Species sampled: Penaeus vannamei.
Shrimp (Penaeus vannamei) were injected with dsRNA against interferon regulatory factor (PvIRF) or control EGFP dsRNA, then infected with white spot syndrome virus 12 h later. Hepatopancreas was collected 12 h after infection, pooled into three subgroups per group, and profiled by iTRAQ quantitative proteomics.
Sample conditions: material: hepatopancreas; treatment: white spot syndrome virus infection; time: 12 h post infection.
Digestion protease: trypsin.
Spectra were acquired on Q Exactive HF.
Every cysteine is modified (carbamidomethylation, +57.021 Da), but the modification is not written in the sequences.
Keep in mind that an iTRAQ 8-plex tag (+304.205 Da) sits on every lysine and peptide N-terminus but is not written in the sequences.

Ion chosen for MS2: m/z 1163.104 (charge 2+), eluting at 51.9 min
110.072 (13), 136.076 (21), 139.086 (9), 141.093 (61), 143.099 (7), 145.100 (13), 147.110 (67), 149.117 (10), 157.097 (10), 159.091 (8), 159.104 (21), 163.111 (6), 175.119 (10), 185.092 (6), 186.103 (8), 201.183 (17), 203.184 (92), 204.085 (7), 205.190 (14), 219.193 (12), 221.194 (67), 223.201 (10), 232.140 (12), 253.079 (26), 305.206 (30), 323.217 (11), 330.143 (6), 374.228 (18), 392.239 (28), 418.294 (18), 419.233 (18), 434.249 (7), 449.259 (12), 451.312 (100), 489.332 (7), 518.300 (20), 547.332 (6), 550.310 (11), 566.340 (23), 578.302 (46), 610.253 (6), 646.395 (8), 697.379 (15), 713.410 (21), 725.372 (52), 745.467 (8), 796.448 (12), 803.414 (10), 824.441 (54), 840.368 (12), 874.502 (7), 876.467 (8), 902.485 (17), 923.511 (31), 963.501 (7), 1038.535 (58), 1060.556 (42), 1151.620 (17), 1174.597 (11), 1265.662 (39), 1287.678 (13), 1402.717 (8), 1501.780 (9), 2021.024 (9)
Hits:
1. SGEFVVDLNPSYFDK: 99%
Explained intensity: 48%
Organism: Penaeus vannamei
Peptide ends: one end was not made by the enzyme
Stretches of unproven order: none
Fragment matches: immonium Y 136.08, internal-PS-CO 157.10, internal-PS 185.09, b1 392.24, b2 449.26, y1 451.31, a3 550.31, y2 566.34, b3 578.30, a4 697.38, y3 713.41, b4 725.37, a5 796.45, b5 824.44, y4 876.47, b6 923.51, y5 963.50, b7 1038.54, y6 1060.56, b8 1151.62, y7 1174.60, b9 1265.66, y8 1287.68, y9 1402.72, y10 1501.78